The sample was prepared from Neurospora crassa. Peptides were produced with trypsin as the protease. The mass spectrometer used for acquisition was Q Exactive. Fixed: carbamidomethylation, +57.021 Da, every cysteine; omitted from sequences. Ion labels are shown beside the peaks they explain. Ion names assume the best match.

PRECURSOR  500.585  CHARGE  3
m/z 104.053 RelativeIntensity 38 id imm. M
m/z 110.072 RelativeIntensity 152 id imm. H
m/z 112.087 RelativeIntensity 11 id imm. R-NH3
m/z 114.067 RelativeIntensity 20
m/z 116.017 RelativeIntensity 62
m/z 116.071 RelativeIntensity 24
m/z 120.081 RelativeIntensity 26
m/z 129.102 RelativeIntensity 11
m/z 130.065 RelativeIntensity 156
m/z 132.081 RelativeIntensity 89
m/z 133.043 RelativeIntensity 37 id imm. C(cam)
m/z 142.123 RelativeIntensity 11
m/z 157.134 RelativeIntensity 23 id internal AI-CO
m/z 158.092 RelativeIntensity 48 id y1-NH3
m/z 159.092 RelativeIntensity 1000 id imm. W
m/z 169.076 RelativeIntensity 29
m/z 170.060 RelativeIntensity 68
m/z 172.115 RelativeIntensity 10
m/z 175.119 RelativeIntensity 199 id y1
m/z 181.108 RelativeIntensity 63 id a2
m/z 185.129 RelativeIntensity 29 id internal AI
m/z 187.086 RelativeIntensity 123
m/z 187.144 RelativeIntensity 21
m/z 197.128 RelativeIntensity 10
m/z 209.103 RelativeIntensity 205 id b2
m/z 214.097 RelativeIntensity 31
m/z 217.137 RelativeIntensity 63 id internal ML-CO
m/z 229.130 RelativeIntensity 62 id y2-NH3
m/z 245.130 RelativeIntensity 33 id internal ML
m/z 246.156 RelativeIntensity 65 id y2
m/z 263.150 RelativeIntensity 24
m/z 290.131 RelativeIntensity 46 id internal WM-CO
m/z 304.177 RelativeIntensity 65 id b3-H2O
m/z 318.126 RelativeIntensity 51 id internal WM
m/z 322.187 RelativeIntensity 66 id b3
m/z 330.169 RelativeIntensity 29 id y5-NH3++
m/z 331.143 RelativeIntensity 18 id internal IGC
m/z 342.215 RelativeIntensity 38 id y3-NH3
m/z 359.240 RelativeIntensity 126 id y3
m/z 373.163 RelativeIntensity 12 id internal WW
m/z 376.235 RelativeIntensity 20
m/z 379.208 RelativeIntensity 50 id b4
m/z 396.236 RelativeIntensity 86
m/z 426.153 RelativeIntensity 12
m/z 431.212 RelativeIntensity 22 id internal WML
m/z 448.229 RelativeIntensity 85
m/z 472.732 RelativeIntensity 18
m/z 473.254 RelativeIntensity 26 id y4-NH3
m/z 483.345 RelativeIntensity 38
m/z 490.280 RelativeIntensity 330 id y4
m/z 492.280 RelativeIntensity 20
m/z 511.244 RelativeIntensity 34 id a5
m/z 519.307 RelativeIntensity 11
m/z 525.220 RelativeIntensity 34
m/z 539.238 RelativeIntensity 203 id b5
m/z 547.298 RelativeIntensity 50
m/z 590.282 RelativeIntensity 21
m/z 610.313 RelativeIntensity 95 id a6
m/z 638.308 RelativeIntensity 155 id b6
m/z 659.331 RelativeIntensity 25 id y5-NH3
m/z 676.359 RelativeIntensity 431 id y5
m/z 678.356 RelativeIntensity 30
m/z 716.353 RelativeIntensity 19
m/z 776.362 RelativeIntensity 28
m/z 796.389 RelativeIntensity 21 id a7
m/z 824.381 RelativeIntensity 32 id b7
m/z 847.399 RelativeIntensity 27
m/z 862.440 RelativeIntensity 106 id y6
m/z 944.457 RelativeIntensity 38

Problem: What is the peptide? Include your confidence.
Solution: HAIGCVWWMLAR
Confidence in the match: 99%

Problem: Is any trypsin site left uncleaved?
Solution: No, none.

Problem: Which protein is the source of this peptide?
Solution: Small ribosomal subunit protein uS11 (rps-0, Q01291), residues 171 to 182.